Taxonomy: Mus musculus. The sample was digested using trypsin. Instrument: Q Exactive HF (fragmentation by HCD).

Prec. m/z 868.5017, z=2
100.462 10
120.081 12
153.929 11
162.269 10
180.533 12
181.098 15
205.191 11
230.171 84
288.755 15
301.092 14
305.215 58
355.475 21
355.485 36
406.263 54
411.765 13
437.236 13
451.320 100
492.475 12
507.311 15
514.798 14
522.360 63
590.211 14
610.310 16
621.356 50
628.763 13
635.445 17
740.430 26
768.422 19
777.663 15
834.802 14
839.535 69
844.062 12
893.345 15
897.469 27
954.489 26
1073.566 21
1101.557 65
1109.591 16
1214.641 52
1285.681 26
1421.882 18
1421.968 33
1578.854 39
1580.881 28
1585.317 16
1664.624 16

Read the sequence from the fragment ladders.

For the precursor at m/z 868.5017 in charge state 2+, the neutral mass is 1734.989 Da.

y series, reading in from the C-terminus, initial value water plus a proton (19.018):
y1 451.320: +432.302 = K(+304.21)
y2 522.360: +71.040 = A
y3 635.445: +113.085 = L/I
y5 839.535: +204.090 = a gap that may be F + G (this step gives no order)
Last y -> MH+ (whole peptide): 896.46 = an unassigned stretch

b ladder, starting at 1.007 for a proton, read from the N-terminus:
b1 406.263: +405.256 = T with the terminal +304.21
b2 507.311: +101.048 = T
b3 621.356: +114.045 = N
b4 768.422: +147.066 = F
b5 897.469: +129.047 = E
b6 954.489: +57.020 = G
b7 1101.557: +147.068 = F
b8 1214.641: +113.084 = L/I
b9 1285.681: +71.040 = A
What remains between the final b ion and the whole peptide (MH+, less water)? 432.30 = K(+304.21)

So the match is (tmtpro)-TTNFEGFLAK(tmtpro), and its mass works out to 1734.980 Da. These steps cannot tell L from I.

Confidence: confident, 99%
Fragment assignments:
y1: 451.320
y5: 839.535
b7: 1101.557
y2: 522.360
tag ion: 305.215
b1: 406.263
b8: 1214.641
b3: 621.356
b5: 897.469
b9: 1285.681
a4: 740.430
b6: 954.489
a7: 1073.566
b4: 768.422
y3: 635.445
b2: 507.311
imm F: 120.081